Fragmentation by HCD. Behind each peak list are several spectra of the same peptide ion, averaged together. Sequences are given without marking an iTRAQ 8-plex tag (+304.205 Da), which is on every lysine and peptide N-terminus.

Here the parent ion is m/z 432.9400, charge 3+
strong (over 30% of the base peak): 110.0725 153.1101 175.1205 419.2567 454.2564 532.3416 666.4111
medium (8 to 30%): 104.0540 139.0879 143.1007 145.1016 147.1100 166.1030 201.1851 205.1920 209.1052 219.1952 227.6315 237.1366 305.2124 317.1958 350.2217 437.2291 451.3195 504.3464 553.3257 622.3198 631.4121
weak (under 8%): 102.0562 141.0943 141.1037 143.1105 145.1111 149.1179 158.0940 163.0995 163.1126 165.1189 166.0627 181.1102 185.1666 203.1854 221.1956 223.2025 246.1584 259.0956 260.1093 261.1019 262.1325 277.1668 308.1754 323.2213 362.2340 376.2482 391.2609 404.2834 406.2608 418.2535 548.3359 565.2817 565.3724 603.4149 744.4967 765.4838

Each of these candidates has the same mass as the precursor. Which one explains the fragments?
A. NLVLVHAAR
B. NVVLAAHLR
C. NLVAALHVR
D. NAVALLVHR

Selected: A, NLVLVHAAR.

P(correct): 99%
Peak identities: 110.0725 imm. H; 158.0940 y(1)-NH3; 175.1205 y(1); 181.1102 int(HA-CO); 209.1052 int(HA); 227.6315 y(4) 2+; 237.1366 int(VH); 246.1584 y(2); 277.1668 y(5) 2+; 305.2124 cleaved tag; 308.1754 int(VHA); 317.1958 y(3); 350.2217 int(LVH); 391.2609 a(1); 419.2567 b(1); 437.2291 y(4)-NH3; 454.2564 y(4); 504.3464 a(2); 532.3416 b(2); 553.3257 y(5); 603.4149 a(3); 631.4121 b(3); 666.4111 y(6); 744.4967 b(4); 765.4838 y(7)